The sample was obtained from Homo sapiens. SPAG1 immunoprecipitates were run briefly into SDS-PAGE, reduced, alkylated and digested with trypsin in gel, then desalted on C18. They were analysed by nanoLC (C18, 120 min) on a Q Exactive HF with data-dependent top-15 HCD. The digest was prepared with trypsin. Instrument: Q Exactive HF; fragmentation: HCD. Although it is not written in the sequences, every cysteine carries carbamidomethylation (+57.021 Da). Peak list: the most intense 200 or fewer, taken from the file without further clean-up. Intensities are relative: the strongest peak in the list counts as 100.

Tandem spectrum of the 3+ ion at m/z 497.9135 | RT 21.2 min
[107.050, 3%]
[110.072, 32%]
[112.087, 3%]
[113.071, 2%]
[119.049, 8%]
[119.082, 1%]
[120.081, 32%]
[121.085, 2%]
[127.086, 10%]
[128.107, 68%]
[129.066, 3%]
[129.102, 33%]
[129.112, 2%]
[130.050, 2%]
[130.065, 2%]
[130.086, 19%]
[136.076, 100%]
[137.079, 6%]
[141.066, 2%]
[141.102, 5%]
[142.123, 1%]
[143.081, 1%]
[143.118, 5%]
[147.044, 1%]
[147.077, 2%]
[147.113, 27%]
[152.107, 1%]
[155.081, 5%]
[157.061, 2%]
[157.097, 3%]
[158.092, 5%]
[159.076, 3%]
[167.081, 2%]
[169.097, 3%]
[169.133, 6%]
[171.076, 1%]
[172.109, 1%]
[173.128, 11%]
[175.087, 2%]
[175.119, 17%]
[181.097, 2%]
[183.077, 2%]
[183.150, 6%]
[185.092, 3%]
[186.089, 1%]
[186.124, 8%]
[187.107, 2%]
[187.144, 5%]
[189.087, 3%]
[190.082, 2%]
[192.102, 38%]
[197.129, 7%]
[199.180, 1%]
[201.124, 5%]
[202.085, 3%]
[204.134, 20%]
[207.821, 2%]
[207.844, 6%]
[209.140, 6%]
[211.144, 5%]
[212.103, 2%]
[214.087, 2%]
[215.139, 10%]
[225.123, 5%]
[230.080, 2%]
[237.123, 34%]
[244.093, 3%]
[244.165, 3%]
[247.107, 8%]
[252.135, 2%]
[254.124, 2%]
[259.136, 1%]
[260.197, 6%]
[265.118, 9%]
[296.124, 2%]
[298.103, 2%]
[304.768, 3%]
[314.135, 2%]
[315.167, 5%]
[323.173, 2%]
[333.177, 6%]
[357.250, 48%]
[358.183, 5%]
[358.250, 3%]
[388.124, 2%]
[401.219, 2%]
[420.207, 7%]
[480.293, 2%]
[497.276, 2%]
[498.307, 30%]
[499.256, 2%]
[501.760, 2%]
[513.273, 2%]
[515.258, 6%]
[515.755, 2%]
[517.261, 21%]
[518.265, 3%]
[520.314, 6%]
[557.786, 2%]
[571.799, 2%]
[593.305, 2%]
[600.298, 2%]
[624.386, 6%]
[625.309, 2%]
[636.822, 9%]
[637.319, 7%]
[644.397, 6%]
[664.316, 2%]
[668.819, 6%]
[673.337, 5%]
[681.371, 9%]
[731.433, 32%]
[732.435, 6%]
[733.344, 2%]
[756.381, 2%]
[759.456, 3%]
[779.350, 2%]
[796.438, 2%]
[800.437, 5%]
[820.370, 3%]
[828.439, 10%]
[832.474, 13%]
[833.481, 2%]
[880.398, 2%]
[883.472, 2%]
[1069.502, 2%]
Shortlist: {"(ac)-LSNRPAFM(ox)PSEGK": 0.65, "(ac)-ISNRPAFM(ox)PSEGK": 0.20}
The I/L forms fit the peaks equally well.
Observed mass: 1490.719 Da
Marked peaks (best match): a1 (128.107); y1-H2O (129.102); immonium F (120.081); y1 (147.113); y5 (517.261); y2 (204.134); y1-NH3 (130.086); a2 (215.139); b7 (828.439); b6 (681.371); y12-CH4SO²⁺ (636.822); y2-H2O (186.124); y4 (420.207); y12-CH4SO²⁺+i (637.319); y3 (333.177); y12²⁺ (668.819); b2-H2O (225.123); a7 (800.437); y3-H2O (315.167); internal-SNR (358.183); y5+i (518.265); immonium R-NH3 (112.087); b5-NH3 (593.305); b12-H2O²⁺ (664.316); internal-PSE-H2O (296.124); immonium R (129.112); b4 (513.273); immonium F+i (121.085); y6-CH4SO (600.298); y11²⁺ (625.309); internal-PSE (314.135); y2-NH3 (187.107); y5²⁺ (259.136)